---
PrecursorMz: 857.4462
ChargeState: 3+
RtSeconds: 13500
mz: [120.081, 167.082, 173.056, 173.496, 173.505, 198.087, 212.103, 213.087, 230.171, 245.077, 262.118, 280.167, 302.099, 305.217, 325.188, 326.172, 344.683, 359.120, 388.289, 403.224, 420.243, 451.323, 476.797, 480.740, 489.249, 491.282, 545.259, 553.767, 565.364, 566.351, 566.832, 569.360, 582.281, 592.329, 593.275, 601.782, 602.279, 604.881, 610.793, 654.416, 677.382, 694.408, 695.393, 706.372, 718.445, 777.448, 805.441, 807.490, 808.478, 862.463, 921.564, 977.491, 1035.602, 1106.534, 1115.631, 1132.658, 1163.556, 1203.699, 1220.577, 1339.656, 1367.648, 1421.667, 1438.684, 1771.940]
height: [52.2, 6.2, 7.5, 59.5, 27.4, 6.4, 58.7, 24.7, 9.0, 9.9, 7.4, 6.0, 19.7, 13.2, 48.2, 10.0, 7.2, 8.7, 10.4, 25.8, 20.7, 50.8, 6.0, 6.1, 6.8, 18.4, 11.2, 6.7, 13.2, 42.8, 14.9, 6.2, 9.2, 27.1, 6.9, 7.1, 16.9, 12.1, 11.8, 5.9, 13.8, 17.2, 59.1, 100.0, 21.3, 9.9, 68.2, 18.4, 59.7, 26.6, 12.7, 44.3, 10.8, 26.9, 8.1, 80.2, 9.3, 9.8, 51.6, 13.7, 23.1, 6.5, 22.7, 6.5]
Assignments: {"y1 +K(+304.21)": 451.323, "y2 +N(+0.98)": 566.351, "y3 +E": 695.393, "y4 +L": 808.478, "y5 +I": 921.564, "y6 +N": 1035.602, "y7 +P": 1132.658, "y7^2": 566.832, "y8 +A": 1203.699, "b1 +(+304.21)-D": 420.243, "b2 +A": 491.282, "b3 +T": 592.329, "b4 +N": 706.372, "b5 +V": 805.441, "b6 +G": 862.463, "b7 +D": 977.491, "b8 +E": 1106.534, "b9 +G": 1163.556, "b10 +G": 1220.577, "b11 +F": 1367.648, "b12 +A": 1438.684, "y3-H2O": 677.382, "y7-NH3": 1115.631, "b12-NH3": 1421.667, "a5": 777.448, "a11": 1339.656, "int(GD)": 173.056, "int(PN)": 212.103, "int(DE)": 245.077, "int(GGF)": 262.118, "int(GDE)": 302.099, "int(PNI)": 325.188, "int(GDEG)": 359.120, "F immonium": 120.081, "intact tag": 305.217}
Proposed sequence: (+304.21)-DATNVGDEGGFAPNILEN(+0.98)K(+304.21) (confidence 99%)
Modified residues: a TMTpro tag on the N-terminus, deamidation on N18 and a TMTpro tag on K19; Formula: C99[13C]14H178N24[15N]4O39; Matched intensity: 73%; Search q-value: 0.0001; Source protein: Alpha-enolase (Eno1, P17182); Position in protein: 203-221; Taxon: Mus musculus; Stretches of unproven order: none

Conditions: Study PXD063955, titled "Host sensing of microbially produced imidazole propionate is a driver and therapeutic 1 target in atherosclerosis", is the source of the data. Biological source: Mus musculus. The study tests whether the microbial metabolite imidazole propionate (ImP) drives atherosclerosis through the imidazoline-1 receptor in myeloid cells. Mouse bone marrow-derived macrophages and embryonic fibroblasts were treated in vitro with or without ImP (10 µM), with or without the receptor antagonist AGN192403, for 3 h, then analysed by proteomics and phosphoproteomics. Protease for the digest: trypsin. Precursors were fragmented using HCD; instrument: Orbitrap Fusion.